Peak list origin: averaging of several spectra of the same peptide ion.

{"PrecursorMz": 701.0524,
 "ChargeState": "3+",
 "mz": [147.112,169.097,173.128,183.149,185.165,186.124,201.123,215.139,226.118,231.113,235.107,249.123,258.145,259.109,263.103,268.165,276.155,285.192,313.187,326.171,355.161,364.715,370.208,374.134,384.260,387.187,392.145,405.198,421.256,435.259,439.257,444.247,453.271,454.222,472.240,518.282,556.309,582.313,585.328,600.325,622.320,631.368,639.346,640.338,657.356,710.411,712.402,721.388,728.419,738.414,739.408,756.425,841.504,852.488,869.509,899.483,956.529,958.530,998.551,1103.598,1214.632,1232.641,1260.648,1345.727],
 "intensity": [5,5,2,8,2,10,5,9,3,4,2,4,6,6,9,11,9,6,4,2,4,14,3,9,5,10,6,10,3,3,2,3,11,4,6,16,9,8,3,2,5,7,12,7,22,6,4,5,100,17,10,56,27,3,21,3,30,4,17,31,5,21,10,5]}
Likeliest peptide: VK[Carbamidomethyl]VGDTVIEFDLPLLEEK
Confidence in the match: 0.65
Not ruled out: [Carbamidomethyl]-VKVGDTVIEFDLPLLEEK (0.35)
Localization is not certain.
Protein's organism: Escherichia coli
Peak identities (top candidate): 147.112 y1, 173.128 internal-TV-28, 201.123 internal-TV, 235.107 internal-FD-28, 258.145 y2-18, 263.103 internal-FD, 268.165 b2-17, 276.155 y2, 285.192 b2, 326.171 internal-DLP, 364.715 y6^2, 374.134 internal-EFD-18, 384.260 b3, 387.187 y3-18, 392.145 internal-EFD, 405.198 y3, 421.256 y7^2, 435.259 b8^2, 439.257 internal-DLPL, 453.271 internal-PLLE, 518.282 y4, 556.309 b5, 582.313 internal-PLLEE, 622.320 b11-17^2, 631.368 y5, 639.346 b6-18, 657.356 b6, 710.411 y6-18, 728.419 y6, 738.414 b7-18, 739.408 b7-18+i, 756.425 b7, 841.504 y7, 852.488 b8-17, 869.509 b8, 956.529 y8, 998.551 b9, 1103.598 y9, 1214.632 y10-18, 1232.641 y10, 1260.648 b11, 1345.727 y11

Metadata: Organism of origin: Escherichia coli. Fragmentation = HCD.